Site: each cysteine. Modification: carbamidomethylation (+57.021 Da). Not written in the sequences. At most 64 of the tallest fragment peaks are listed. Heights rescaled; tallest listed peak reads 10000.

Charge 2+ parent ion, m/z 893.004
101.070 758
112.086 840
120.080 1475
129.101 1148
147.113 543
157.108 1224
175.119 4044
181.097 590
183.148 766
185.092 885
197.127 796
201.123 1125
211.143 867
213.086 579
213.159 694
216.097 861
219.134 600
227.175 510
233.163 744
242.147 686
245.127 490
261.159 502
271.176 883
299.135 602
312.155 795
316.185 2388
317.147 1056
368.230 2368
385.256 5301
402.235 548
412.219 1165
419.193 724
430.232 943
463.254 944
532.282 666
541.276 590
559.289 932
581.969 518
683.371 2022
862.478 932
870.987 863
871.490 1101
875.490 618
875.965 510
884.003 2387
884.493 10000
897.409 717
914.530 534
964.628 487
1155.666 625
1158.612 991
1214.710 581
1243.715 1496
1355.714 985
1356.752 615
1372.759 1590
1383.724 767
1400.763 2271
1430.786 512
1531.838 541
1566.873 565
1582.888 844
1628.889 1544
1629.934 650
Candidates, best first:
1. RPTFQQLLSSIEPLR (confident, 99%)
Explained intensity: 58%
Measured neutral mass: 1783.993 Da
Annotated peaks: imm. Q 101.070, imm. R-NH3 112.086, imm. F 120.080, y1-H2O 157.108, y1 175.119, PL-CO internal 183.148, LS internal 201.123, PL internal 211.143, LL internal 227.175, QL internal 242.147, y2-NH3 271.176, y3-NH3 368.230, y3 385.256, b7 871.490, precursor-H2O 2+ 884.003, precursor-NH3 2+ 884.493, y8 914.530, y10 1155.666, b10 1158.612, a12 1372.759, b12-NH3 1383.724, b12 1400.763, y12 1430.786, y13 1531.838, y14 1628.889

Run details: The sample: run type: standard. The peptide ions were fragmented by HCD. No biological sample was used; the peptides were synthesised.